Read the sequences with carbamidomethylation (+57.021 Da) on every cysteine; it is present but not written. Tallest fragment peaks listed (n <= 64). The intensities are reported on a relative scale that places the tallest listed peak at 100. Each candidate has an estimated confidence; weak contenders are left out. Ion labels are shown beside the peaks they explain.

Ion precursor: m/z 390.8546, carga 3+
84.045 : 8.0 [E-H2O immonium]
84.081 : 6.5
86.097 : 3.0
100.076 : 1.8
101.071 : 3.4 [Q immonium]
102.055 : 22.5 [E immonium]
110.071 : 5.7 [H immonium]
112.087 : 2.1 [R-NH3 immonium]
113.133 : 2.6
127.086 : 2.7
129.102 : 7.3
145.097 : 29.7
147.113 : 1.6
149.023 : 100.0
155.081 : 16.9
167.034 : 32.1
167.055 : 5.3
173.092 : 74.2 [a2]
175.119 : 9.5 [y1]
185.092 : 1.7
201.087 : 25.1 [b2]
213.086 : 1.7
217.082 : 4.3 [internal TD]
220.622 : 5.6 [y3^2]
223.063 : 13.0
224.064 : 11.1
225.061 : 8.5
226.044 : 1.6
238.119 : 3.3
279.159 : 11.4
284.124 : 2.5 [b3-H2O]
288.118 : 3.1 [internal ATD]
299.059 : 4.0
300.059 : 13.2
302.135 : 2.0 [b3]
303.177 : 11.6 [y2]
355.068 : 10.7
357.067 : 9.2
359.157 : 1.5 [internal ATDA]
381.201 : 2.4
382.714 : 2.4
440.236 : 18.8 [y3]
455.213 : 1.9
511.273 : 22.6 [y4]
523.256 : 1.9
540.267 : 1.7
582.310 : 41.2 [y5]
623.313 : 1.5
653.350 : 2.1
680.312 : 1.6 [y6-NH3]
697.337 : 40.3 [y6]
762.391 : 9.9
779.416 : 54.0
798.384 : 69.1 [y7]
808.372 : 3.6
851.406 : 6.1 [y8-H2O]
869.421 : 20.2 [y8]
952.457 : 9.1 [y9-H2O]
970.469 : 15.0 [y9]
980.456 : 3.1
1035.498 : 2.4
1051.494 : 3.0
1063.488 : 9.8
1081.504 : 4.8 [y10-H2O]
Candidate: AETATDAAHQR (0.99)
Monoisotopic mass: 1169.5425 Da
Precursor error: -0.5 ppm
Intensity explained: 52%
Bonds covered: 9 of 10
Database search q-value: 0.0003
Order not fixed by the main ion series: A1-E2

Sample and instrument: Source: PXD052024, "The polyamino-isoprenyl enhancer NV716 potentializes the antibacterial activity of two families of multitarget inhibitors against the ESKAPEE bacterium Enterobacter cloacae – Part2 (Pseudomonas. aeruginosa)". The sample originates from Pseudomonas aeruginosa BWHPSA046. The sample: strain: PAO1; material: total cell lysate; extract: streptavidin enrichment of desthiobiotin-clicked proteins. Digestion enzyme: trypsin. The measurements were made on Q Exactive Plus. Fragment m/z values are singly charged equivalents where a charge could be assigned, and as recorded otherwise.